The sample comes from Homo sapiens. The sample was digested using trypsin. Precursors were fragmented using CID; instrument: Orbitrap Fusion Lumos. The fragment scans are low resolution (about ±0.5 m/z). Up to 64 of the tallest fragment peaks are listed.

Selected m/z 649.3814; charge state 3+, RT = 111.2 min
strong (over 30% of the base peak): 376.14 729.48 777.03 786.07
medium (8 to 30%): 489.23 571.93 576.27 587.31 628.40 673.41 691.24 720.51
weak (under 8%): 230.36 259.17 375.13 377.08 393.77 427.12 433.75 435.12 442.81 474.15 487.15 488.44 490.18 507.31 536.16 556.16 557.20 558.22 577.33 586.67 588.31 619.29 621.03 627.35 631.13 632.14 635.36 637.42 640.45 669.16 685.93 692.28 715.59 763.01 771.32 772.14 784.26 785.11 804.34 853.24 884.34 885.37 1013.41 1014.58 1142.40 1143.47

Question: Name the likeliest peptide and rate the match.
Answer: (+229.16)-MIIPSLEELDSLK(+229.16), probability 0.99

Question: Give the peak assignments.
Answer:
y1+	376.14
y2+	489.23
y3+	576.27
y4+	691.24
y5+	804.34
b3+	587.31
b6+	884.34
b7+	1013.41
b7++	507.31
b8+	1142.40
b8++	571.93
b9++	628.40
b10++	685.93
b11++	729.48
b12++	786.07
y3-H2O+	558.22
y4-H2O+	673.41
b6-H2O++	433.75
b11-H2O++	720.51
b12-H2O++	777.03
y1+ iso1	377.08
y2+ iso1	490.18
y3+ iso1	577.33
y4+ iso1	692.28
b6+ iso1	885.37
b7+ iso1	1014.58
b8+ iso1	1143.47

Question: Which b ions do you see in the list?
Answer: b3, b6, b7, b8, b9, b10, b11 and b12.

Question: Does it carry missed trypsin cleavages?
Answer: Zero missed sites.

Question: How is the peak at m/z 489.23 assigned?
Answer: It is y2+ at m/z 489.23: the last 2 residues (LK), charge 1+.

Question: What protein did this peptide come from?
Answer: Nucleolar and spindle-associated protein 1 (NUSAP1, Q9BXS6), residues 1 to 13.